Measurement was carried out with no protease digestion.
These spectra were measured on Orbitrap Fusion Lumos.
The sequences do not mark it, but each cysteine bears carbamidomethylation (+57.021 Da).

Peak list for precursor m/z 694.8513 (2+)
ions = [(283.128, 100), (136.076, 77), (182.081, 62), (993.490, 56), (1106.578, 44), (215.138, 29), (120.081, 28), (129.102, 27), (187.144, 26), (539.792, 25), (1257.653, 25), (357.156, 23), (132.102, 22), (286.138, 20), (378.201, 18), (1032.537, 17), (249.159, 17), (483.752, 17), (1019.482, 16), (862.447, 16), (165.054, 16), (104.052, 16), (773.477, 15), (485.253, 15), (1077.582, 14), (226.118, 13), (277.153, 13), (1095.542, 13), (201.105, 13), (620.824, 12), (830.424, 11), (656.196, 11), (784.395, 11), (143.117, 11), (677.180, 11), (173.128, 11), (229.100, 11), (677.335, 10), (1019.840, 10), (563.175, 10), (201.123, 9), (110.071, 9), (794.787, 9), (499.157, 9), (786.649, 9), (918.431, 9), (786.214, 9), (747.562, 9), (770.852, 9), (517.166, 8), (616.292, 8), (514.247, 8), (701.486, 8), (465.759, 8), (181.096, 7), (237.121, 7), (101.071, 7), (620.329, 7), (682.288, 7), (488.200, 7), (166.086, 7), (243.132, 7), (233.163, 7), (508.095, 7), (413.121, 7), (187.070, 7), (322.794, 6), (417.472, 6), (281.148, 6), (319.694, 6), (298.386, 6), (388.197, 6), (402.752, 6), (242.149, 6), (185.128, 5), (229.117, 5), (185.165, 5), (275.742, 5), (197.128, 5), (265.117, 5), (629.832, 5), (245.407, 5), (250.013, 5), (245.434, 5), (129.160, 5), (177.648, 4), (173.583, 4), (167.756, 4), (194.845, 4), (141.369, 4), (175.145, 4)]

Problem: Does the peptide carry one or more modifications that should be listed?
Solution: No, none.

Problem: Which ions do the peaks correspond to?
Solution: 182.08 (y1) | 283.13 (y2) | 1032.54 (y8) | 1257.65 (y10) | 229.10 (b2) | 357.16 (b3) | 488.20 (b4) | 616.29 (b5) | 830.42 (b7) | 993.49 (b8) | 1106.58 (b9) | 265.12 (y2-H2O) | 378.20 (y3-H2O) | 620.33 (y10-H2O^2+) | 620.82 (y10-NH3^2+) | 201.11 (a2) | 187.14 (internal-TL-CO) | 197.13 (internal-TL-H2O) | 215.14 (internal-TL) | 226.12 (internal-PQ) | 249.16 (internal-LY-CO) | 277.15 (internal-LY) | 485.25 (internal-PQMK) | 101.07 (Imm-Q) | 104.05 (Imm-M) | 136.08 (Imm-Y)

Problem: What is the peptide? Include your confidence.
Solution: MPQMKTLYLTY - 0.99